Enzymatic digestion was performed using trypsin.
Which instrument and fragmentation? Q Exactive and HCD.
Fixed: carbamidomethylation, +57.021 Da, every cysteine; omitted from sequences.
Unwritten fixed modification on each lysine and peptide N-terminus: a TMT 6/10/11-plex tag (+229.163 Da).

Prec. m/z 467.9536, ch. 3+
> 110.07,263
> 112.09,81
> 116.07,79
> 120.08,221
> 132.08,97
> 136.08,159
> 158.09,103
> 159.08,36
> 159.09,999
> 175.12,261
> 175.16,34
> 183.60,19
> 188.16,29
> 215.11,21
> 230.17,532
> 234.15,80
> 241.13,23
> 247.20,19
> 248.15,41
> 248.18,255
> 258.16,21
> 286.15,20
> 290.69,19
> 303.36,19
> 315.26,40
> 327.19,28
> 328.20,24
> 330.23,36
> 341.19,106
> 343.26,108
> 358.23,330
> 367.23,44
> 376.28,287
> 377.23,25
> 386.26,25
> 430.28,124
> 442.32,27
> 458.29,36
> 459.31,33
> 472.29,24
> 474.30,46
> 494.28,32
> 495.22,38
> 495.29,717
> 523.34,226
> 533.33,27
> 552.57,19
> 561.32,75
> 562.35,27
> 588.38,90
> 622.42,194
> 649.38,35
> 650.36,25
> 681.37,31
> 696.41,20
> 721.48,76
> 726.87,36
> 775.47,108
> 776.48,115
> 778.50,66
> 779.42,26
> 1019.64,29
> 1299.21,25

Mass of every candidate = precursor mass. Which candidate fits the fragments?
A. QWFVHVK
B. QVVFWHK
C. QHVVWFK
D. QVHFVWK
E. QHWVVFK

Answer E: QHWVVFK.

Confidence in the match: near certain, 99%
Peak annotations: imm W 159.09, b2 495.29, intact tag 230.17, b1 358.23, y1 376.28, imm H 110.07, y2 523.34, imm F 120.08, y3 622.42, b3^2+ 341.19, y4 721.48, b2^2+ 248.15, a1 330.23, b3 681.37